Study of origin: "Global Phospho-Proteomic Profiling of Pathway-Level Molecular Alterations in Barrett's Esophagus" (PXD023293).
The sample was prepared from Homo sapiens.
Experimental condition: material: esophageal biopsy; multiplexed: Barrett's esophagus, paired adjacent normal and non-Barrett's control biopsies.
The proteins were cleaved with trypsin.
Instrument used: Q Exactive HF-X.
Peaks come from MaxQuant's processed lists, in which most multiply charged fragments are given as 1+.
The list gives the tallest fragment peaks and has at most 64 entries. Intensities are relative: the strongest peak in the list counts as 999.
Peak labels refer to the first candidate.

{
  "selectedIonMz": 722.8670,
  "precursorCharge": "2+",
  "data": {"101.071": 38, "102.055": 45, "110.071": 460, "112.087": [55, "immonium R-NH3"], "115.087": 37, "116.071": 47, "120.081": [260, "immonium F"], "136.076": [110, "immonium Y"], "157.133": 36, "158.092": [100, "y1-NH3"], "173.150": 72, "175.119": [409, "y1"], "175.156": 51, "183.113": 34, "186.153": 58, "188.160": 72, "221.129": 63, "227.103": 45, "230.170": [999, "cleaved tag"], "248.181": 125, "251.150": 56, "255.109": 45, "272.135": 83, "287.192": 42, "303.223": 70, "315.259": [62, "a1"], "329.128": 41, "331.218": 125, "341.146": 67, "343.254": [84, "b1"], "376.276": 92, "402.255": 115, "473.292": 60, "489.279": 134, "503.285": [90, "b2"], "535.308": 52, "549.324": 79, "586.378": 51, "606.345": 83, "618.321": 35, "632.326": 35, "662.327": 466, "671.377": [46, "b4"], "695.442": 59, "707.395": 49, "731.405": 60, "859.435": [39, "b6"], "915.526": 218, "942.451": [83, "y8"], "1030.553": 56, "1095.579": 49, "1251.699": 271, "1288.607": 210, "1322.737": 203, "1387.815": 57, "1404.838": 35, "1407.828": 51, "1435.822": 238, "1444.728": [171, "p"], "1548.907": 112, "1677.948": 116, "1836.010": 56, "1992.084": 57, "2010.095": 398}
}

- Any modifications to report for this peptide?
  Yes; a TMT 6/10/11-plex tag on the N-terminus and carbamidomethylation on C2.

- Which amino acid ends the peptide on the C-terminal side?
  Arginine (R)

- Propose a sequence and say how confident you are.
  (tmt)-LC(cam)PAMGYTFR, 0.99

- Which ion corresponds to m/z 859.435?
  What appears at m/z 859.435 is b6, namely the first 6 residues (LCPAMG), charge 1+.

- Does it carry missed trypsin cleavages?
  No site was missed.

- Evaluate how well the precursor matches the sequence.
  That is an error of -0.8 ppm, since the calculated m/z is 722.8676.

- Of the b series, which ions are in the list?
  b1, b2, b4 and b6.